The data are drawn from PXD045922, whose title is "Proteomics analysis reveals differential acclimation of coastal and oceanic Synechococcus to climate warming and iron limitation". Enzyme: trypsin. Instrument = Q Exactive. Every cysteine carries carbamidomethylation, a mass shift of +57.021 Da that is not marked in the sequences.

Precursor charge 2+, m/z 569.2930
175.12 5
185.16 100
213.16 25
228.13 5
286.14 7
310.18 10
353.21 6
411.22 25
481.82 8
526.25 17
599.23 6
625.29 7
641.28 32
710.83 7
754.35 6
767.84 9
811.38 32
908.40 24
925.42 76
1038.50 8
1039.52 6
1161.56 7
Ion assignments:
  310.18 y2
  411.22 y3
  526.25 y4
  641.28 y5
  754.35 y6
  811.38 y7
  925.42 y8
  1038.50 y9
  213.16 b2
  908.40 y8-NH3
  185.16 a2
  228.13 int LN
  286.14 int GLD
ID: VLNGLDDTYK (0.99)
Elemental formula: C50H80N12O18; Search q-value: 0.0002; Neutral mass: 1136.571 Da; Order not fixed by the main ion series: Y9-K10